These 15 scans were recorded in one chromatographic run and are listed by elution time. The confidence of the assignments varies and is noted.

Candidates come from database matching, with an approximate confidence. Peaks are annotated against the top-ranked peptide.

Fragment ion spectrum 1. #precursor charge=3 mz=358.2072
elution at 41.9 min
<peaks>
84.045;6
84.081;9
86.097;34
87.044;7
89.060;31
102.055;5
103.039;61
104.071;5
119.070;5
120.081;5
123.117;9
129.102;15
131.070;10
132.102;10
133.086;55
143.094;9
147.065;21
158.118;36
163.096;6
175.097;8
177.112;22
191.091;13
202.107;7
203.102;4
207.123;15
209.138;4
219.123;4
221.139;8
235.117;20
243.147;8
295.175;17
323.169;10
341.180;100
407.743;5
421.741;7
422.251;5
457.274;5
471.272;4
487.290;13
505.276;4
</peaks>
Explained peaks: -
Peptide call: no confident match
Observed mass: 1071.600 Da

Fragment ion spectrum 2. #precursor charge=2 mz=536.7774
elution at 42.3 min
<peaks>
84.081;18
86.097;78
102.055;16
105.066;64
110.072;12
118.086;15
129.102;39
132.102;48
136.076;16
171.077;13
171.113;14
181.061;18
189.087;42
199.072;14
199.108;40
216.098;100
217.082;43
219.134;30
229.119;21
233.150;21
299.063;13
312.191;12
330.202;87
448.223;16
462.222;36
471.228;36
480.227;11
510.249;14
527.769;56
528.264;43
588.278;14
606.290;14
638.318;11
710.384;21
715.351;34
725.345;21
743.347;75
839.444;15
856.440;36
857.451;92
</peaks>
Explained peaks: 84.081 Imm-K-NH3, 86.097 Imm-L/I, 110.072 Imm-H, 132.102 y1, 171.113 internal PT-CO, 199.072 b2-NH3, 199.108 internal PT, 216.098 b2, 233.150 y2, 312.191 y3-H2O, 330.202 y3, 462.222 b8-H2O^2, 471.228 b8^2, 527.769 prec-H2O^2, 528.264 prec-NH3^2, 588.278 b5-H2O, 606.290 b5, 710.384 y6, 715.351 a6, 743.347 b6, 839.444 y7-H2O, 857.451 y7
Peptide call: SQFKDHPTL (confidence 95%)
Modified residues: none
Observed mass: 1071.540 Da

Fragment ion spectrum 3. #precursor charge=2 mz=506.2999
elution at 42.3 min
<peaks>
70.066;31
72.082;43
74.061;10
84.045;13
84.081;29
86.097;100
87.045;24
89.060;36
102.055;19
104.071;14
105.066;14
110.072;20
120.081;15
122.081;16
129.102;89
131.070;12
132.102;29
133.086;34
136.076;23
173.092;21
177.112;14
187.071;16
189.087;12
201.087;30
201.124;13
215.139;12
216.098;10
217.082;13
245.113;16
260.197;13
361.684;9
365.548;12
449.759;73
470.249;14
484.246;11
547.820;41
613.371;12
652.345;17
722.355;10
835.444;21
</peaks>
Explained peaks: -
Peptide call: unassigned
Observed mass: 1010.585 Da

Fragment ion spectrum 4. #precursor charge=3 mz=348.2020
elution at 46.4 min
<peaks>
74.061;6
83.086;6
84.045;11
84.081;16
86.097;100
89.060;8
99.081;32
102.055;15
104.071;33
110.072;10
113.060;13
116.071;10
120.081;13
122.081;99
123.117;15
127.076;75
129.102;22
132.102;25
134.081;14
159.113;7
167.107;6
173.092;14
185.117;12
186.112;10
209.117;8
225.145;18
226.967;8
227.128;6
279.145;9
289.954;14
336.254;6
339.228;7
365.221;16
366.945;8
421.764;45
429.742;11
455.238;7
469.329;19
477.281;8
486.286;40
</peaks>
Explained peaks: -
Peptide call: no reliable match
Observed mass: 1041.584 Da

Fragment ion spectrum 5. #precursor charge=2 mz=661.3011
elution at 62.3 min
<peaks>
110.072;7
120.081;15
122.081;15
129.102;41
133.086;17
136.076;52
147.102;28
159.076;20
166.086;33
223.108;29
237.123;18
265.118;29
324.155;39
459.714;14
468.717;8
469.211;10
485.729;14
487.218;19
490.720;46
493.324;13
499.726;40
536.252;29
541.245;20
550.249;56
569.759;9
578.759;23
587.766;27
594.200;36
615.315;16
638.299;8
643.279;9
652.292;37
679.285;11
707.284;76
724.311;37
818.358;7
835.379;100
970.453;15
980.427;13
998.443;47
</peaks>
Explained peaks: -
Peptide call: no peptide assigned
Observed mass: 1320.588 Da

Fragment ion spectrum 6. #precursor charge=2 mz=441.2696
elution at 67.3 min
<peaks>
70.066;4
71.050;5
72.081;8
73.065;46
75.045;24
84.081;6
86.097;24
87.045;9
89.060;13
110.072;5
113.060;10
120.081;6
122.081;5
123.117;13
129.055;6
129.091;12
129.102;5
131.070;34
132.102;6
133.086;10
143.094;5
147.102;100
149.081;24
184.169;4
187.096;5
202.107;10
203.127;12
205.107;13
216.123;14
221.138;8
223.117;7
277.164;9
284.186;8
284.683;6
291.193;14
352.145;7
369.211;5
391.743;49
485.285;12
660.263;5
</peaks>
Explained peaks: -
Peptide call: no confident match
Observed mass: 880.525 Da

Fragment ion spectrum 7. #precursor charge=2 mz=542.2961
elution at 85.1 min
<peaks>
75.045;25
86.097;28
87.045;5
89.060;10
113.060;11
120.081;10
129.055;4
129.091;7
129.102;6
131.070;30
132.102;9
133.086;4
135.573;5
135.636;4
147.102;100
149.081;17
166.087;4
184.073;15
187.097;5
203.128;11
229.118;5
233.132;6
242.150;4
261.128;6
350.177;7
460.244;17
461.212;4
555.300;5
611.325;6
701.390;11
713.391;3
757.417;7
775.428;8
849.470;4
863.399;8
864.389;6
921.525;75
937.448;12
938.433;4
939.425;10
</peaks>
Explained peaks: -
Peptide call: no reliable match
Observed mass: 1082.578 Da

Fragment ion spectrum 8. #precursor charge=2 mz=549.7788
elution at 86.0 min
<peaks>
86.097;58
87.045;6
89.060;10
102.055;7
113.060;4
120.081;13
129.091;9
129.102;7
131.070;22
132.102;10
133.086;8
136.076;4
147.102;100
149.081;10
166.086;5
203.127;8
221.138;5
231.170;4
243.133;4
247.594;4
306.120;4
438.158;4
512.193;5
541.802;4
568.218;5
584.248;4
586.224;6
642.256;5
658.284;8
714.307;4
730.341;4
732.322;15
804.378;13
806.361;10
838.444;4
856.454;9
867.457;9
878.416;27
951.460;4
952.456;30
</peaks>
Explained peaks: -
Peptide call: unknown
Observed mass: 1097.543 Da

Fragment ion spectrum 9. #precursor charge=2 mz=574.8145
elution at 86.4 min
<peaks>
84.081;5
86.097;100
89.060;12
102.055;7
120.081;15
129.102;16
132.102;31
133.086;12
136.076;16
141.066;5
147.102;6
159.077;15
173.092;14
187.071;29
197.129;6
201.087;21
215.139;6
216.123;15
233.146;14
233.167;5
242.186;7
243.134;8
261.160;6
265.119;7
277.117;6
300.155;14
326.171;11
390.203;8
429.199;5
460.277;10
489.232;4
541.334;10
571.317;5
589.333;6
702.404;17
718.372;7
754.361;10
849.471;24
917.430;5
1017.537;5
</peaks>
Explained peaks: -
Peptide call: not identified
Observed mass: 1147.614 Da

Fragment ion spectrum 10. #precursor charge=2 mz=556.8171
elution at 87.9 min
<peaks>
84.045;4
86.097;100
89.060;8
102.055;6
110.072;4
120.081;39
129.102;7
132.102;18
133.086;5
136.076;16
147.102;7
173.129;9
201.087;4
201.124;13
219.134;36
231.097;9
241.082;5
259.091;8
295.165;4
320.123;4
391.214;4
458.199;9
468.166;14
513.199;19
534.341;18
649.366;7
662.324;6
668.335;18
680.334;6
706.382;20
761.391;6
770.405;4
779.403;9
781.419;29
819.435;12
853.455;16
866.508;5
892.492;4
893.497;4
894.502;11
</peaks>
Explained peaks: -
Peptide call: no peptide assigned
Observed mass: 1111.620 Da

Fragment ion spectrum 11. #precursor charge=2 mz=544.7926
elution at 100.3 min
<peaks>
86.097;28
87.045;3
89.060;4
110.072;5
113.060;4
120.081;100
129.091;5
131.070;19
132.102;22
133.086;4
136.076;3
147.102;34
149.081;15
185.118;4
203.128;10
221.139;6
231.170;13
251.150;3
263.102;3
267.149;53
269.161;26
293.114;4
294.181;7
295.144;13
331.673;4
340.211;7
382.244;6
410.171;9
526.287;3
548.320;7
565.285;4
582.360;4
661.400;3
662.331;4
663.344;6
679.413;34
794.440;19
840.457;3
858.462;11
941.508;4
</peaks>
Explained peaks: 86.097 Imm-L/I, 110.072 Imm-H, 120.081 Imm-F, 132.102 y1, 251.150 y2-H2O, 263.102 internal FD, 267.149 a2, 269.161 y2, 295.144 b2, 340.211 y6^2, 382.244 y3, 410.171 b3, 548.320 internal PSLLH, 582.360 y5, 661.400 y6-H2O, 679.413 y6, 794.440 y7, 941.508 y8
Peptide call: FFDPSLLHL (confidence 99%)
Modified residues: none
Protein match: GPI-anchor transamidase component PIGS (PIGS, Q96S52)
Observed mass: 1087.571 Da

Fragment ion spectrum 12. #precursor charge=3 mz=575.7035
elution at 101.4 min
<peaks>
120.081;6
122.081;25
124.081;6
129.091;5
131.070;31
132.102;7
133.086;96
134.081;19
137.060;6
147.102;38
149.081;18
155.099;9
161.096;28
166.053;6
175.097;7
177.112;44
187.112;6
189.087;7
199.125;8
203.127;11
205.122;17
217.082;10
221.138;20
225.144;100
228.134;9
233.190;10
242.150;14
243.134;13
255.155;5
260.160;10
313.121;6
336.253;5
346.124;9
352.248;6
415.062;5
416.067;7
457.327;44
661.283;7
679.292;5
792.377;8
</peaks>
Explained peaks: -
Peptide call: not identified
Observed mass: 1724.089 Da

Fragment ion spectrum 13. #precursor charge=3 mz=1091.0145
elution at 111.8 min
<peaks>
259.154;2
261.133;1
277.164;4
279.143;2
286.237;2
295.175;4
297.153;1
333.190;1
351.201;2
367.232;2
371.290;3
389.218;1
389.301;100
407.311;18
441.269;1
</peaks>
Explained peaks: -
Peptide call: no confident match
Observed mass: 3270.022 Da

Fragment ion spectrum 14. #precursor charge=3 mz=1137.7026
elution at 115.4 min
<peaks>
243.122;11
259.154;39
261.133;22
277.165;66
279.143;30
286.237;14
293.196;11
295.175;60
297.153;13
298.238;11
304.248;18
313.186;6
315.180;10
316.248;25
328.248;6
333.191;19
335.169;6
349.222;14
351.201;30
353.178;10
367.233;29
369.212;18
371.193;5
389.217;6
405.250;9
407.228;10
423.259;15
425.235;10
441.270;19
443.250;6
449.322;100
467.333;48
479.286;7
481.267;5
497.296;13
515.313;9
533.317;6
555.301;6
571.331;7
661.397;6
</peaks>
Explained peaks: -
Peptide call: unassigned
Observed mass: 3410.086 Da

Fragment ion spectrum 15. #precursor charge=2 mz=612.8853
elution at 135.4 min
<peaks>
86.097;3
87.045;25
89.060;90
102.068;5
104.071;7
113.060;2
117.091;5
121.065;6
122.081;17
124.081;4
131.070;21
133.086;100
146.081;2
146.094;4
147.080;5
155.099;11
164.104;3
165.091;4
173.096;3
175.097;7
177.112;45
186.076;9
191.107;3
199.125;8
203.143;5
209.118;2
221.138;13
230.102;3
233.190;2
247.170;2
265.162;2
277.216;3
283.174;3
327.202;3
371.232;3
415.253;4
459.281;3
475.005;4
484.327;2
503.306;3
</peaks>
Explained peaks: -
Peptide call: unidentified
Observed mass: 1223.756 Da

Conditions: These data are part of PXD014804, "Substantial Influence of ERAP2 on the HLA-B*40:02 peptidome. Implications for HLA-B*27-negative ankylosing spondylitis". The sample was obtained from Homo sapiens. Conditions of this sample: strain: HMy2.C1R transfected with HLA-B*40:02; material: B lymphoblastoid cells; extract: HLA class I-bound peptides (W6/32 immunoaffinity, acid elution). Protease treatment was omitted before the peptides were measured. Setup: Q Exactive, HCD.